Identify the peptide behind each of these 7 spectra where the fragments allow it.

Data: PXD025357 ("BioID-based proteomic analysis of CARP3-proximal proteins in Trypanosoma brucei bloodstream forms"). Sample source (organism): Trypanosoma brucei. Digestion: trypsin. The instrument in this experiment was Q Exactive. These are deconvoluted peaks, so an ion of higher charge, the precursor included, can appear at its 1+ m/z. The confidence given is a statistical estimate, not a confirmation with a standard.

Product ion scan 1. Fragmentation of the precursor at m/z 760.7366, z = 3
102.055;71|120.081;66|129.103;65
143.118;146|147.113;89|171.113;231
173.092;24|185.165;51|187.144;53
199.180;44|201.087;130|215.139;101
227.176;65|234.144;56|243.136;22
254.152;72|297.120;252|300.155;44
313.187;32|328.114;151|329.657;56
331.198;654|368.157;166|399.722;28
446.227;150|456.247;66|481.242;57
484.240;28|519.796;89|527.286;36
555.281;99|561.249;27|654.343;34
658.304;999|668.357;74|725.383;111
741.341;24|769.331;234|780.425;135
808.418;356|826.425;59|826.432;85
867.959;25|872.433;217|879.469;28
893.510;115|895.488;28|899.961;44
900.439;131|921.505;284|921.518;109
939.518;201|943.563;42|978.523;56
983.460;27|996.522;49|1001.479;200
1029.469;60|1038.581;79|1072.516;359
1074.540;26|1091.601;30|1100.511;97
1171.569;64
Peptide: (fo)-VAPGSTIALGTLVAEITPDDPSK
Reliability: weak, 40%
Runners-up: VAPGS(fo)TIALGTLVAEITPDDPSK - very weak, 20%; VAPGST(fo)IALGTLVAEITPDDPSK - very weak, 20%
The site of the modification is ambiguous.
Precursor neutral mass: 2279.188 Da
Ion assignments for the leading candidate:
102.055;71 "immonium E"|120.081;66 "unassigned"|129.103;65 "y1-H2O"
143.118;146 "unassigned"|147.113;89 "y1"|171.113;231 "a2"
173.092;24 "internal AE-CO"|185.165;51 "unassigned"|187.144;53 "internal TI-CO"
199.180;44 "unassigned"|201.087;130 "internal AE"|215.139;101 "internal TI"
227.176;65 "unassigned"|234.144;56 "y2"|243.136;22 "internal EI"
254.152;72 "unassigned"|297.120;252 "unassigned"|300.155;44 "internal VAE"
313.187;32 "y3-H2O"|328.114;151 "internal PDD"|329.657;56 "y6++"
331.198;654 "y3"|368.157;166 "unassigned"|399.722;28 "unassigned"
446.227;150 "y4"|456.247;66 "internal PGSTI"|481.242;57 "unassigned"
484.240;28 "unassigned"|519.796;89 "unassigned"|527.286;36 "internal PGSTIA"
555.281;99 "unassigned"|561.249;27 "y5"|654.343;34 "b7"
658.304;999 "y6"|668.357;74 "unassigned"|725.383;111 "b8"
741.341;24 "y7-H2O"|769.331;234 "unassigned"|780.425;135 "unassigned"
808.418;356 "unassigned"|826.425;59 "unassigned"|826.432;85 "unassigned"
867.959;25 "unassigned"|872.433;217 "y8"|879.469;28 "unassigned"
893.510;115 "unassigned"|895.488;28 "b10"|899.961;44 "unassigned"
900.439;131 "unassigned"|921.505;284 "unassigned"|921.518;109 "unassigned"
939.518;201 "unassigned"|943.563;42 "unassigned"|978.523;56 "b11-H2O"
983.460;27 "y9-H2O"|996.522;49 "b11"|1001.479;200 "y9"
1029.469;60 "unassigned"|1038.581;79 "unassigned"|1072.516;359 "y10"
1074.540;26 "unassigned"|1091.601;30 "b12-H2O"|1100.511;97 "unassigned"
1171.569;64 "y11"

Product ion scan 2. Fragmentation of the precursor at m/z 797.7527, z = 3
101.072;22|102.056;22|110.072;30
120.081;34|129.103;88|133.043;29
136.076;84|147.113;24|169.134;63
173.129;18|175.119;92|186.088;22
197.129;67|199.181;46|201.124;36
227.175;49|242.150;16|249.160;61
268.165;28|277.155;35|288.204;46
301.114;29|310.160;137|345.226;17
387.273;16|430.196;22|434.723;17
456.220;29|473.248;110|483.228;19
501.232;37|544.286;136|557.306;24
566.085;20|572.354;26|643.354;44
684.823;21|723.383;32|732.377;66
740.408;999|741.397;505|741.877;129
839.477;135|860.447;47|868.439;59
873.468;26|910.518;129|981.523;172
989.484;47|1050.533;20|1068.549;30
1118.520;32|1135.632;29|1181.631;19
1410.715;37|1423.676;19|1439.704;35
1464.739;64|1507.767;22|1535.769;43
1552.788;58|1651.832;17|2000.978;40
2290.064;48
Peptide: KAADQK(bio)ISIDNAAVPVAPSNR
Reliability: strong, 90%
Modifications: biotinylation on K6
Chemical formula: C102H171N31O33S
Calculated monoisotopic mass: 2390.2376 Da
Share of listed intensity explained: 57%
Cleavages seen: 12 of 20
Precursor neutral mass: 2390.236 Da
Stretches of unproven order: K1-K6, D10-N11, P18-N20
Ion assignments:
101.072;22 "immonium Q"|102.056;22 "unassigned"|110.072;30 "unassigned"
120.081;34 "unassigned"|129.103;88 "unassigned"|133.043;29 "unassigned"
136.076;84 "unassigned"|147.113;24 "unassigned"|169.134;63 "internal VP-CO"
173.129;18 "internal IS-CO"|175.119;92 "y1"|186.088;22 "internal NA"
197.129;67 "internal VP"|199.181;46 "unassigned"|201.124;36 "internal IS"
227.175;49 "unassigned"|242.150;16 "internal AAV"|249.160;61 "unassigned"
268.165;28 "internal AVP"|277.155;35 "unassigned"|288.204;46 "unassigned"
301.114;29 "internal DNA"|310.160;137 "unassigned"|345.226;17 "unassigned"
387.273;16 "unassigned"|430.196;22 "internal SIDN"|434.723;17 "b6++"
456.220;29 "y4-NH3"|473.248;110 "y4"|483.228;19 "unassigned"
501.232;37 "unassigned"|544.286;136 "y5"|557.306;24 "unassigned"
566.085;20 "unassigned"|572.354;26 "unassigned"|643.354;44 "y6"
684.823;21 "unassigned"|723.383;32 "y7-NH3"|732.377;66 "b12-H2O++"
740.408;999 "y7"|741.397;505 "unassigned"|741.877;129 "unassigned"
839.477;135 "y8"|860.447;47 "unassigned"|868.439;59 "b6"
873.468;26 "unassigned"|910.518;129 "y9"|981.523;172 "b7"
989.484;47 "unassigned"|1050.533;20 "unassigned"|1068.549;30 "b8"
1118.520;32 "unassigned"|1135.632;29 "unassigned"|1181.631;19 "b9"
1410.715;37 "b11"|1423.676;19 "unassigned"|1439.704;35 "unassigned"
1464.739;64 "unassigned"|1507.767;22 "unassigned"|1535.769;43 "b13-NH3"
1552.788;58 "b13"|1651.832;17 "unassigned"|2000.978;40 "unassigned"
2290.064;48 "unassigned"

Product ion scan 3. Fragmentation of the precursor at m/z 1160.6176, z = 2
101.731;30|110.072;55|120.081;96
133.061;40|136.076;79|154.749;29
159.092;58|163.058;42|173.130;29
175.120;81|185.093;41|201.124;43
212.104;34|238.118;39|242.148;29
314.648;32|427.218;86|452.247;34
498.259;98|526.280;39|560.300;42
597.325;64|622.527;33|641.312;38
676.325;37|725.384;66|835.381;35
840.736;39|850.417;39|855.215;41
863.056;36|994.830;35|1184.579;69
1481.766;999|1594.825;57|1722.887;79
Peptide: APSIEVQLPVTLEDVYYGAVR as its M+1 isotope
Reliability: strong, 90%
Modifications: none
Chemical formula: C106H167N25O33
Calculated monoisotopic mass: 2318.2158 Da
Share of listed intensity explained: 68%
Cleavages seen: 6 of 20
Precursor neutral mass: 2319.221 Da (M+1 peak)
Stretches of unproven order: A1-E5, P9-T11, L12-V20
Ion assignments:
101.731;30 "unassigned"|110.072;55 "unassigned"|120.081;96 "unassigned"
133.061;40 "unassigned"|136.076;79 "immonium Y"|154.749;29 "unassigned"
159.092;58 "unassigned"|163.058;42 "unassigned"|173.130;29 "internal SI-CO"
175.120;81 "y1"|185.093;41 "internal PS"|201.124;43 "internal SI"
212.104;34 "unassigned"|238.118;39 "b3-H2O"|242.148;29 "internal QL"
314.648;32 "unassigned"|427.218;86 "internal PSIE"|452.247;34 "unassigned"
498.259;98 "b5"|526.280;39 "unassigned"|560.300;42 "unassigned"
597.325;64 "b6"|622.527;33 "unassigned"|641.312;38 "unassigned"
676.325;37 "unassigned"|725.384;66 "b7"|835.381;35 "unassigned"
840.736;39 "unassigned"|850.417;39 "unassigned"|855.215;41 "unassigned"
863.056;36 "unassigned"|994.830;35 "unassigned"|1184.579;69 "y10"
1481.766;999 "y13"|1594.825;57 "y14"|1722.887;79 "y15"

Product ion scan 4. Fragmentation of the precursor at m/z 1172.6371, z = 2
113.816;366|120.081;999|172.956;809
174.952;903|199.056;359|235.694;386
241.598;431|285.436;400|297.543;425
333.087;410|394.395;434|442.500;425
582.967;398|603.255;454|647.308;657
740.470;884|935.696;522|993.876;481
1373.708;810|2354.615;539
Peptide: LAFEADPLLEGAVNYPIELLR as its M+1 isotope
Reliability: weak, 55%
Precursor neutral mass: 2343.260 Da (M+1 peak)
Ion assignments:
113.816;366 "unassigned"|120.081;999 "immonium F"|172.956;809 "unassigned"
174.952;903 "unassigned"|199.056;359 "unassigned"|235.694;386 "unassigned"
241.598;431 "unassigned"|285.436;400 "unassigned"|297.543;425 "unassigned"
333.087;410 "unassigned"|394.395;434 "unassigned"|442.500;425 "unassigned"
582.967;398 "unassigned"|603.255;454 "unassigned"|647.308;657 "b6"
740.470;884 "y6"|935.696;522 "unassigned"|993.876;481 "unassigned"
1373.708;810 "unassigned"|2354.615;539 "unassigned"

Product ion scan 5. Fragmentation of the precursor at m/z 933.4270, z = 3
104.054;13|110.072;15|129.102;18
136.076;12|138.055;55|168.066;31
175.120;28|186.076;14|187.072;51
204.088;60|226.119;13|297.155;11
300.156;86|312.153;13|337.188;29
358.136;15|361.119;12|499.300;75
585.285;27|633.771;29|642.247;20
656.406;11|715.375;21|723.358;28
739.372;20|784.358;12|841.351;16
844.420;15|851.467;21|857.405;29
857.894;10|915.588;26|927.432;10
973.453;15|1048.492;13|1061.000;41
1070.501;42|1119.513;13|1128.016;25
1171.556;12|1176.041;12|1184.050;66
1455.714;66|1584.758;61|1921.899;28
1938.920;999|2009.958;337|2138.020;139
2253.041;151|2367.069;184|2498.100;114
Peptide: EGLMNDQAPQEERQPTEESEPVQR as its M+1 isotope
Reliability: very strong, 99%
Modifications: none
Chemical formula: C113H181N35O46S
Calculated monoisotopic mass: 2796.2621 Da
Share of listed intensity explained: 83%
Cleavages seen: 16 of 23
Precursor neutral mass: 2797.259 Da (M+1 peak)
Stretches of unproven order: E1-G2, P9-Q10, R13-Q14, P15-T16, S19-E20, P21-Q23
Ion assignments:
104.054;13 "immonium M"|110.072;15 "unassigned"|129.102;18 "unassigned"
136.076;12 "unassigned"|138.055;55 "unassigned"|168.066;31 "unassigned"
175.120;28 "y1"|186.076;14 "unassigned"|187.072;51 "b2"
204.088;60 "unassigned"|226.119;13 "internal PQ"|297.155;11 "internal QAP"
300.156;86 "b3"|312.153;13 "unassigned"|337.188;29 "unassigned"
358.136;15 "internal NDQ"|361.119;12 "internal MND"|499.300;75 "y4"
585.285;27 "unassigned"|633.771;29 "unassigned"|642.247;20 "b6-H2O"
656.406;11 "unassigned"|715.375;21 "y6"|723.358;28 "unassigned"
739.372;20 "unassigned"|784.358;12 "unassigned"|841.351;16 "b8-H2O"
844.420;15 "y7"|851.467;21 "unassigned"|857.405;29 "y14++"
857.894;10 "unassigned"|915.588;26 "unassigned"|927.432;10 "prec-NH3+++"
973.453;15 "y8"|1048.492;13 "unassigned"|1061.000;41 "y18-NH3++"
1070.501;42 "unassigned"|1119.513;13 "unassigned"|1128.016;25 "unassigned"
1171.556;12 "y10"|1176.041;12 "unassigned"|1184.050;66 "y20++"
1455.714;66 "y12"|1584.758;61 "y13"|1921.899;28 "y16-NH3"
1938.920;999 "y16"|2009.958;337 "y17"|2138.020;139 "y18"
2253.041;151 "y19"|2367.069;184 "y20"|2498.100;114 "y21"

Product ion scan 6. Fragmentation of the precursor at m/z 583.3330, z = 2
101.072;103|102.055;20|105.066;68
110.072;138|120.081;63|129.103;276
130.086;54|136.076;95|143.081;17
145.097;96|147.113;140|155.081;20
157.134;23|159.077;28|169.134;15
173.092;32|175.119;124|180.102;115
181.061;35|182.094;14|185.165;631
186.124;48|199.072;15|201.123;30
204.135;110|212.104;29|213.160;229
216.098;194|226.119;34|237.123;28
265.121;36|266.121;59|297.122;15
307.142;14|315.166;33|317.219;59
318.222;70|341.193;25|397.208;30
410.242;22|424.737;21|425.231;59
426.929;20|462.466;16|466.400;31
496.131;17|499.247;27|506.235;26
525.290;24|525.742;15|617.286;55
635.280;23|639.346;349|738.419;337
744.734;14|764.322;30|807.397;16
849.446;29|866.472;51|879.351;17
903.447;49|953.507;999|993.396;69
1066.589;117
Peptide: VLSQVGK(cam)SYK
Reliability: moderate, 75%
Precursor neutral mass: 1164.651 Da
Ion assignments:
101.072;103 "immonium Q"|102.055;20 "unassigned"|105.066;68 "unassigned"
110.072;138 "unassigned"|120.081;63 "unassigned"|129.103;276 "y1-H2O"
130.086;54 "y1-NH3"|136.076;95 "immonium Y"|143.081;17 "unassigned"
145.097;96 "unassigned"|147.113;140 "y1"|155.081;20 "unassigned"
157.134;23 "unassigned"|159.077;28 "unassigned"|169.134;15 "unassigned"
173.092;32 "unassigned"|175.119;124 "unassigned"|180.102;115 "unassigned"
181.061;35 "unassigned"|182.094;14 "unassigned"|185.165;631 "a2"
186.124;48 "unassigned"|199.072;15 "unassigned"|201.123;30 "internal LS"
204.135;110 "unassigned"|212.104;29 "unassigned"|213.160;229 "b2"
216.098;194 "internal SQ"|226.119;34 "unassigned"|237.123;28 "unassigned"
265.121;36 "unassigned"|266.121;59 "unassigned"|297.122;15 "unassigned"
307.142;14 "unassigned"|315.166;33 "internal SQV"|317.219;59 "unassigned"
318.222;70 "unassigned"|341.193;25 "unassigned"|397.208;30 "y3"
410.242;22 "b4-H2O"|424.737;21 "y7-H2O++"|425.231;59 "y7-NH3++"
426.929;20 "unassigned"|462.466;16 "unassigned"|466.400;31 "unassigned"
496.131;17 "unassigned"|499.247;27 "unassigned"|506.235;26 "unassigned"
525.290;24 "y9-NH3++"|525.742;15 "unassigned"|617.286;55 "unassigned"
635.280;23 "unassigned"|639.346;349 "y5"|738.419;337 "y6"
744.734;14 "unassigned"|764.322;30 "unassigned"|807.397;16 "unassigned"
849.446;29 "y7-NH3"|866.472;51 "y7"|879.351;17 "unassigned"
903.447;49 "unassigned"|953.507;999 "y8"|993.396;69 "unassigned"
1066.589;117 "y9"

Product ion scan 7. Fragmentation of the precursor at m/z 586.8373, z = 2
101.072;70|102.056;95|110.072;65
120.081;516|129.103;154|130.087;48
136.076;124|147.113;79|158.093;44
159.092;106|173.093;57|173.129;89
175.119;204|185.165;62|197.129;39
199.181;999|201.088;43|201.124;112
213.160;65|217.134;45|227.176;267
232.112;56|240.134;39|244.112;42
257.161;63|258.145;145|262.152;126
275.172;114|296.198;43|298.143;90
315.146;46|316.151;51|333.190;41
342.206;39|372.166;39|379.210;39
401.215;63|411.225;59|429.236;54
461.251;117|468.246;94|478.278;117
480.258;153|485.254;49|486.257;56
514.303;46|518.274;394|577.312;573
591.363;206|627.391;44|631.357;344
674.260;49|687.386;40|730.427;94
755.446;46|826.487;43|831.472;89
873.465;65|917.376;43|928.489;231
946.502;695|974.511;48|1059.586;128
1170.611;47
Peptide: IIS(fo)TVIGWQK
Reliability: strong, 85%
Modifications: formylation on S3
Chemical formula: C55H89N13O15
Calculated monoisotopic mass: 1171.6601 Da
Share of listed intensity explained: 59%
Cleavages seen: 9 of 9
Precursor neutral mass: 1171.660 Da
Stretches of unproven order: none
Ion assignments:
101.072;70 "immonium Q"|102.056;95 "unassigned"|110.072;65 "unassigned"
120.081;516 "unassigned"|129.103;154 "y1-H2O"|130.087;48 "y1-NH3"
136.076;124 "unassigned"|147.113;79 "y1"|158.093;44 "unassigned"
159.092;106 "immonium W"|173.093;57 "unassigned"|173.129;89 "internal TV-CO"
175.119;204 "unassigned"|185.165;62 "internal VI-CO"|197.129;39 "unassigned"
199.181;999 "a2"|201.088;43 "unassigned"|201.124;112 "internal TV"
213.160;65 "internal VI"|217.134;45 "unassigned"|227.176;267 "b2"
232.112;56 "unassigned"|240.134;39 "unassigned"|244.112;42 "unassigned"
257.161;63 "y2-H2O"|258.145;145 "y2-NH3"|262.152;126 "unassigned"
275.172;114 "y2"|296.198;43 "unassigned"|298.143;90 "internal S(fo)TV-H2O"
315.146;46 "internal WQ"|316.151;51 "internal S(fo)TV"|333.190;41 "unassigned"
342.206;39 "b3"|372.166;39 "internal GWQ"|379.210;39 "unassigned"
401.215;63 "unassigned"|411.225;59 "unassigned"|429.236;54 "internal IS(fo)TV"
461.251;117 "y3"|468.246;94 "unassigned"|478.278;117 "unassigned"
480.258;153 "unassigned"|485.254;49 "internal IGWQ"|486.257;56 "unassigned"
514.303;46 "unassigned"|518.274;394 "y4"|577.312;573 "unassigned"
591.363;206 "unassigned"|627.391;44 "unassigned"|631.357;344 "y5"
674.260;49 "unassigned"|687.386;40 "unassigned"|730.427;94 "y6"
755.446;46 "unassigned"|826.487;43 "unassigned"|831.472;89 "y7"
873.465;65 "unassigned"|917.376;43 "unassigned"|928.489;231 "y8-H2O"
946.502;695 "y8"|974.511;48 "unassigned"|1059.586;128 "y9"
1170.611;47 "unassigned"